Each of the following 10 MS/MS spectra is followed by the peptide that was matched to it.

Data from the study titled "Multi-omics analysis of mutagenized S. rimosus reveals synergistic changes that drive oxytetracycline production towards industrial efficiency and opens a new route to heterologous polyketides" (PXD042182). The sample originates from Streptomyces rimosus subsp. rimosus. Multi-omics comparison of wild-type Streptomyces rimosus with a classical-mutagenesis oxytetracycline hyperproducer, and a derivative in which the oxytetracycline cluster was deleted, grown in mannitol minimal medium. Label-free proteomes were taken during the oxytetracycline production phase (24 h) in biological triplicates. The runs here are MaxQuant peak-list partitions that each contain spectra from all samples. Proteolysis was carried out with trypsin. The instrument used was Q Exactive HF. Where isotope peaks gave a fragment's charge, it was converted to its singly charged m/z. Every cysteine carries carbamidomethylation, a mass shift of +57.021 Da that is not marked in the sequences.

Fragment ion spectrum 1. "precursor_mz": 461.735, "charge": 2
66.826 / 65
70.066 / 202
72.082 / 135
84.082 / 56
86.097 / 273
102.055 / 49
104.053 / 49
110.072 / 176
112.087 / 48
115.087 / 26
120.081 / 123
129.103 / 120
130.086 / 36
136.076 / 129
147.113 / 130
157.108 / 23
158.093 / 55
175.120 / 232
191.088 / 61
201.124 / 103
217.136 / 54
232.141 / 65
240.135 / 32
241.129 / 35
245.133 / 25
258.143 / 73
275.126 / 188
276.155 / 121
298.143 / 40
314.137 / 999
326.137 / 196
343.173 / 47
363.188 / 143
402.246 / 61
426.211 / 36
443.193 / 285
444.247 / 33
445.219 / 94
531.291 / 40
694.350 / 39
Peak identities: 175.120: y1 +R, 232.141: y2 +G, 402.246: y4 +AV, 531.291: y5 +E, 694.350: y6 +Y, 157.108: y1-H2O, 158.093: y1-NH3, 201.124: a2, 72.082: Imm-V, 86.097: Imm-L/I, 102.055: Imm-E, 112.087: Imm-R-NH3, 136.076: Imm-Y
ID: DLYEAVGR (confidence 99%)

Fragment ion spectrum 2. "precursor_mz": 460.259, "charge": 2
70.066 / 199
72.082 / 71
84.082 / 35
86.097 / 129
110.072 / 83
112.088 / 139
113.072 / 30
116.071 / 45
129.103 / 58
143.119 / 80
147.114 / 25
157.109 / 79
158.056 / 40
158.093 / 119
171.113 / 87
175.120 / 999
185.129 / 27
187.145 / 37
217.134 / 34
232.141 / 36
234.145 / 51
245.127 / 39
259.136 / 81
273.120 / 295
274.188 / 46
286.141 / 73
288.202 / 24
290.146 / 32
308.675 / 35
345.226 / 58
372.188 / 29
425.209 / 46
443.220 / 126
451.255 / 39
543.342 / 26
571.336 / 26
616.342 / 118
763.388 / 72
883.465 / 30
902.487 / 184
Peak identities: 175.120: y1 +R, 616.342: y6, 308.675: y6++, 571.336: b5, 157.109: y1-H2O, 158.093: y1-NH3, 245.127: y2-NH3, 543.342: a5, 451.255: parent-H2O++, 143.119: int GI-CO, 171.113: int GI, 70.066: Imm-P, 86.097: Imm-L/I, 112.088: Imm-R-NH3
ID: RFPGISSR (confidence 90%)

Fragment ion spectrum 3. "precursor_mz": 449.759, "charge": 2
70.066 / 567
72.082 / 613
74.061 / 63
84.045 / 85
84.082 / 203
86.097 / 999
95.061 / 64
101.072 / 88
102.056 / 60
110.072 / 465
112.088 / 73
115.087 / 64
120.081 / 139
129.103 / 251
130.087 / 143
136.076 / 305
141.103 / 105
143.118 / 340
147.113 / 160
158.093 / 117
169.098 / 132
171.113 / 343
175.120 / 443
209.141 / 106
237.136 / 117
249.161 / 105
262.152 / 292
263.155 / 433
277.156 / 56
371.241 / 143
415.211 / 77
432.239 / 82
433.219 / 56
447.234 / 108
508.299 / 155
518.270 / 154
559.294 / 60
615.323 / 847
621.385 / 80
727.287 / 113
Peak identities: 175.120: y1 +R, 447.234: y5, 518.270: y6 +A, 615.323: y7 +P, 171.113: b2 +VA, 158.093: y1-NH3, 143.118: a2, 141.103: int PA-CO, 169.098: int PA, 70.066: Imm-P, 72.082: Imm-V, 74.061: Imm-T, 86.097: Imm-L/I, 112.088: Imm-R-NH3
ID: VALPAGTGGR (confidence 99%)

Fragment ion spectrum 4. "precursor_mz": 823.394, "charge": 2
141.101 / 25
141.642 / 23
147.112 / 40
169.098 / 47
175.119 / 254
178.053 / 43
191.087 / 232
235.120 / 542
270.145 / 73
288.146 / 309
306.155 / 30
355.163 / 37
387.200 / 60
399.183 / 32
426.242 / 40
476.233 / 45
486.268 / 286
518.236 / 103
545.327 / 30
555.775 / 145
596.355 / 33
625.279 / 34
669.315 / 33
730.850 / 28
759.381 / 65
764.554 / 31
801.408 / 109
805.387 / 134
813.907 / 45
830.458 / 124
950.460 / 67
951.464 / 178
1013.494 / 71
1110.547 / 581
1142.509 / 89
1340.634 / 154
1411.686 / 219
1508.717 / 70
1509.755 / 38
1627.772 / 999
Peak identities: 175.119: y1 +R, 387.200: y3 +PD, 486.268: y4 +V, 801.408: y7 +LSD, 1013.494: y9 +PD, 1110.547: y10 +P, 555.775: y10++, 1340.634: y12 +TE, 1411.686: y13 +A, 1508.717: y14 +P, 235.120: b2 +HP, 306.155: b3 +A, 288.146: b3-H2O, 518.236: b5-H2O, 1142.509: b11-H2O, 141.101: int PA-CO, 169.098: int PA, 270.145: int PAT, 625.279: int PPDLSD
ID: HPATEPPDLSDVPDR (confidence 99%)

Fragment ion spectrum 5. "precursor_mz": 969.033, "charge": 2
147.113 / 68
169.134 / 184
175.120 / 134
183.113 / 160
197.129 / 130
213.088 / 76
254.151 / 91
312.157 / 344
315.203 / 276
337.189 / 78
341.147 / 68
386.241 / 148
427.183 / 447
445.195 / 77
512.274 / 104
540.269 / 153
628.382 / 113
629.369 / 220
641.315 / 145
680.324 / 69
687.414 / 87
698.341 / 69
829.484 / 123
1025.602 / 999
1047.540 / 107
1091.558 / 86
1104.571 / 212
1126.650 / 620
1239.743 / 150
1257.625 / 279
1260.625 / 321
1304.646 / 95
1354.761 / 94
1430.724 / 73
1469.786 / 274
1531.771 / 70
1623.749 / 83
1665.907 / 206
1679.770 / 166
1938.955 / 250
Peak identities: 147.113: y1 +K, 315.203: y3 +PA, 386.241: y4 +A, 629.369: y7 +GSV, 829.484: y9 +TV, 1025.602: y11 +PV, 1126.650: y12 +T, 1239.743: y13 +I, 1354.761: y14 +D, 1469.786: y15 +D, 1665.907: y17 +PV, 698.341: b7, 183.113: b2-H2O, 254.151: b3-H2O, 680.324: b7-H2O, 169.134: int PV-CO, 197.129: int PV, 312.157: int PVD, 427.183: int PVDD, 445.195: int DDIT, 540.269: int PVDDI, 641.315: int PVDDIT
ID: LSAPVDDITPVTVGSVAPAK (confidence 99%)

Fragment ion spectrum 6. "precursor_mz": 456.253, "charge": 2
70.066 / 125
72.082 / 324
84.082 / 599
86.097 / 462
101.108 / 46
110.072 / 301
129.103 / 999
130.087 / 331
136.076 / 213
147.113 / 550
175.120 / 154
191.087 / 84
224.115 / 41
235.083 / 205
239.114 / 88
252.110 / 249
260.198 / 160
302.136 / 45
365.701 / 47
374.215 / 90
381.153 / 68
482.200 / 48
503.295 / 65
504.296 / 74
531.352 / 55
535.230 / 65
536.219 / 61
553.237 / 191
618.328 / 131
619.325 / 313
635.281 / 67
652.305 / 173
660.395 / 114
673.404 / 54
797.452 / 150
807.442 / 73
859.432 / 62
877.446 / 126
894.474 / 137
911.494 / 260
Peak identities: 147.113: y1 +K, 260.198: y2 +L, 531.352: y5 +TAV, 660.395: y6 +E, 797.452: y7 +H, 252.110: b2 +NH, 381.153: b3 +E, 482.200: b4 +T, 553.237: b5 +A, 652.305: b6 +V, 129.103: y1-H2O, 130.087: y1-NH3, 235.083: b2-NH3, 535.230: b5-H2O, 635.281: b6-NH3, 224.115: a2, 911.494: parent, 302.136: int ETA, 72.082: Imm-V, 84.082: Imm-K-NH3, 86.097: Imm-L/I, 101.108: Imm-K, 110.072: Imm-H
ID: NHETAVLK (confidence 99%)

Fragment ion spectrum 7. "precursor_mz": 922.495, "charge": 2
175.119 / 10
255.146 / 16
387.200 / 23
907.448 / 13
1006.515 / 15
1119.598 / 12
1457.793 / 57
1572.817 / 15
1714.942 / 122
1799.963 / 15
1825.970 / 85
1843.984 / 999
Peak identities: 175.119: y1 +R, 907.448: y8, 1006.515: y9 +V, 1119.598: y10 +I, 1457.793: y13 +PQL, 1714.942: y15 +TR, 387.200: b3 +ETR, 1572.817: b14, 255.146: y2-NH3, 1843.984: parent
ID: ETRPQLIVAGWSAYPR (confidence 90%)

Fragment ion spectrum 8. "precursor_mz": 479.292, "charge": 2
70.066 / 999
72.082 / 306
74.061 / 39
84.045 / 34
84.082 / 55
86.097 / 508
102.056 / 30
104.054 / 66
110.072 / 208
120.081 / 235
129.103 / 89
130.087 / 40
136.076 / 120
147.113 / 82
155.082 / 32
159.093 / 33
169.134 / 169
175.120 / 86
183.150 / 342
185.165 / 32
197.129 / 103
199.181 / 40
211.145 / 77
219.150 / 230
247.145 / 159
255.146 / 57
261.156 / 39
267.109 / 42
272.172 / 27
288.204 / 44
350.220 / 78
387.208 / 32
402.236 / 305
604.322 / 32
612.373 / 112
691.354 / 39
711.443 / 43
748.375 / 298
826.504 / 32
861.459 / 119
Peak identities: 147.113: y1 +K, 402.236: y4 +PGT, 612.373: y6 +PI, 711.443: y7 +V, 247.145: b2 +FV, 129.103: y1-H2O, 130.087: y1-NH3, 219.150: a2, 155.082: int PG, 169.134: int VP-CO, 183.150: int PI-CO, 197.129: int VP, 211.145: int PI, 70.066: Imm-P, 72.082: Imm-V, 74.061: Imm-T, 84.082: Imm-K-NH3, 86.097: Imm-L/I, 120.081: Imm-F
ID: FVVPIPGTK (confidence 98%)

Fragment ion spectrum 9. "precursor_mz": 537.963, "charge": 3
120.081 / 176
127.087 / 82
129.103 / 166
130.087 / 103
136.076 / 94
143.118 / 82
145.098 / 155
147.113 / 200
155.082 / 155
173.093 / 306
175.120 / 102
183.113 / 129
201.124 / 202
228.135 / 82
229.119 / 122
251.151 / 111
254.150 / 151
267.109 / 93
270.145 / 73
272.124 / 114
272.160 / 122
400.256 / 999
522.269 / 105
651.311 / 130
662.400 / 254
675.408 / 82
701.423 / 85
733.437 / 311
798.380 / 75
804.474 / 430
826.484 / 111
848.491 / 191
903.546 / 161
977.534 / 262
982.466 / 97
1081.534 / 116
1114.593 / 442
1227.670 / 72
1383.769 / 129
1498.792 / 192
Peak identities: 147.113: y1 +K, 400.256: y4 +PGV, 701.423: y7 +TTV, 848.491: y8 +F, 977.534: y9 +E, 1114.593: y10 +H, 1227.670: y11 +L, 1383.769: y13 +GV, 1498.792: y14 +D, 229.119: b2 +ID, 129.103: y1-H2O, 130.087: y1-NH3, 201.124: a2, 127.087: int PG-CO, 155.082: int PG, 251.151: int LH, 254.150: int VPG, 267.109: int HE, 272.124: int DGV, 120.081: Imm-F
ID: IDGVLHEFTTVPGVK (confidence 99%)

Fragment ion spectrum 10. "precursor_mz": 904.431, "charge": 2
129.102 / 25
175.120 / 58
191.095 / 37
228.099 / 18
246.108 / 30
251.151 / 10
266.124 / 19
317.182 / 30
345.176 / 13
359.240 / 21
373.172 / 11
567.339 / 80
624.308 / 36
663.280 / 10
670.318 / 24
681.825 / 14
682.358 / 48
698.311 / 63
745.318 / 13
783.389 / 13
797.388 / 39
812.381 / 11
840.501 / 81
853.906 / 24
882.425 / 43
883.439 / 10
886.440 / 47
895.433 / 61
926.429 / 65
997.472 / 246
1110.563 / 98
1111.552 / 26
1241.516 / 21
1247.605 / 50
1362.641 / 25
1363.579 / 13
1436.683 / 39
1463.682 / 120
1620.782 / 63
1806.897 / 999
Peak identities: 175.120: y1 +R, 359.240: y3 +AL, 567.339: y5 +AH, 682.358: y6 +D, 797.388: y7 +D, 926.429: y8 +E, 997.472: y9 +A, 1110.563: y10 +L, 1247.605: y11 +H, 624.308: y11++, 1362.641: y12 +D, 681.825: y12++, 1463.682: y13 +T, 853.906: y16++ +SGV, 246.108: b3 +TSG, 345.176: b4 +V, 698.311: b7 +TDH, 882.425: b9 +LA, 1241.516: b12 +EDD, 228.099: b3-H2O, 317.182: a4, 670.318: a7, 895.433: parent-H2O++, 251.151: int HL, 373.172: int GVTD
ID: TSGVTDHLAEDDAHALR (confidence 99%)